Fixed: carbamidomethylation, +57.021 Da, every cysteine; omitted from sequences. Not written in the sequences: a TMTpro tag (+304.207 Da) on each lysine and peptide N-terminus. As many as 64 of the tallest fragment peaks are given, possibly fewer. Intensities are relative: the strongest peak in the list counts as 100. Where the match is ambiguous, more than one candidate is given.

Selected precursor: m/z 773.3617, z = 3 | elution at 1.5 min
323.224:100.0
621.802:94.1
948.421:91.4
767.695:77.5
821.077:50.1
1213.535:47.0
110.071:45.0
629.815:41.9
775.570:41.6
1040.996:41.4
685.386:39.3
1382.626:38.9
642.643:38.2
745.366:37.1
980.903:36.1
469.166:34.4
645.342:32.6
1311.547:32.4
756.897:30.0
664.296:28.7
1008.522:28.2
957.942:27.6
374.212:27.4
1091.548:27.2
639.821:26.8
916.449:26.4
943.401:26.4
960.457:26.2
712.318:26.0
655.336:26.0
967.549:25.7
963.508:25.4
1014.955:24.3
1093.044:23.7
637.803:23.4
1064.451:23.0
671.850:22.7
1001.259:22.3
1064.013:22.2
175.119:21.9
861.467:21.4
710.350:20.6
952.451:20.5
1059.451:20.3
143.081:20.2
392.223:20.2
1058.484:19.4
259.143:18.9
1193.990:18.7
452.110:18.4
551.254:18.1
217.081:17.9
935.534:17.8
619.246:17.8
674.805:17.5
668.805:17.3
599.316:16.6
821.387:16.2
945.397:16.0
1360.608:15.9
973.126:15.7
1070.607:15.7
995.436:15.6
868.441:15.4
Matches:
1. DENQSINHQMAQEDAQR - high
Matched intensity: 26% | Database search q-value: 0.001 | Species: Homo sapiens | Precursor neutral mass: 2317.063 Da
Matched peaks: 175.119 -> y1, 374.212 -> y3, 948.421 -> y8, 1213.535 -> y10, 664.296 -> y11²⁺, 621.802 -> b8²⁺, 1058.484 -> y9-H2O, 1059.451 -> y9-NH3, 712.318 -> y12-NH3²⁺, 767.695 -> precursor-NH3³⁺, 110.071 -> Imm-H

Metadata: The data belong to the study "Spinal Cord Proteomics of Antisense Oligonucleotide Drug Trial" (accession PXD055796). Origin (species): Homo sapiens. The sample: run type: fraction series; material: spinal cord tissue; extract: high-pH reversed-phase peptide fraction; fraction: 28. The proteins had been digested by trypsin. How were the spectra acquired? On Orbitrap Astral, using HCD.